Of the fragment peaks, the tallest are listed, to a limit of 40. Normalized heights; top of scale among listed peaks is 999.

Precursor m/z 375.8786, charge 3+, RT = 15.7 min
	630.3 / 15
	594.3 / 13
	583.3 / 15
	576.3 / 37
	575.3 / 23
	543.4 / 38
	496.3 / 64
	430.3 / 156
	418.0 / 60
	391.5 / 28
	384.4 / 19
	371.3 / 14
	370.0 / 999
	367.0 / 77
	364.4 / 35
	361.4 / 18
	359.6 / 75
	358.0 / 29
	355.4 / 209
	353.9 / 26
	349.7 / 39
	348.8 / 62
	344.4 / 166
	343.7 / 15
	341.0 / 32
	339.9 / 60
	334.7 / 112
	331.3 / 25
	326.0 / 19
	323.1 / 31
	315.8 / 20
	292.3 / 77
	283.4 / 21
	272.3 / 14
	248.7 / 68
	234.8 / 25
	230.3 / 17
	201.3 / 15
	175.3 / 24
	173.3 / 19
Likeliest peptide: (+229.16)-EHSLASPR
ID confidence: confident
Chemical formula: C45[13C]4H81N14[15N]O15
Theoretical neutral mass: 1124.6141 Da
Precursor error: -0.1 ppm
Matched intensity: 49%
Cleavages seen: 4 of 7
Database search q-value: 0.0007
Neutral mass: 1124.614 Da
Residues the ladder does not order: E1-H2, A5-P7
Peak assignments: y1 at 175.3, y6^2+ at 315.8, a1 at 331.3, b4^2+ at 348.8, precursor-H2O^3+ at 370.0, y4 at 430.3, b2 at 496.3, y5 at 543.4

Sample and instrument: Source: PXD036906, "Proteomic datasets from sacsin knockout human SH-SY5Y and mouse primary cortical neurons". The sample originates from Mus musculus. The peptides result from digestion with trypsin. For these spectra the fragmentation method was CID. The fragment scans are low resolution (about ±0.5 m/z).